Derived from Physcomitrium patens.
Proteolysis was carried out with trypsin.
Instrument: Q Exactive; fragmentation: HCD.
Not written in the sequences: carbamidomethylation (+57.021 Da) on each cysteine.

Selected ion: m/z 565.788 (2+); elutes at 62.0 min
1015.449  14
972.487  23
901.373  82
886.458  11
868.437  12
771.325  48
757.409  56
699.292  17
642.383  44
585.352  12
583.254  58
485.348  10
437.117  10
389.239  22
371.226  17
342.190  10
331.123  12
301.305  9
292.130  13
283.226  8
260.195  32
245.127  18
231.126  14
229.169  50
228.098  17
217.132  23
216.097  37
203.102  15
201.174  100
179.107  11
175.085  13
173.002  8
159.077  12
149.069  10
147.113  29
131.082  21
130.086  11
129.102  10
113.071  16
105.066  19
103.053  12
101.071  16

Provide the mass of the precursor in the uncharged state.
In daltons, 1129.561, from (m/z − 1.00728) × 2.

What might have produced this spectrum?
- GTSQDGPVELK, very strong

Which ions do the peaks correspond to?
101.07  imm(Q)
129.10  y1-H2O+
130.09  y1-NH3+
131.08  a2+
147.11  y1+
159.08  b2+
228.10  b3-H2O+
260.20  y2+
331.12  internal SQD
371.23  y3-H2O+
389.24  y3+
585.35  y5+
642.38  y6+
757.41  y7+
868.44  y8-NH3+
972.49  y9+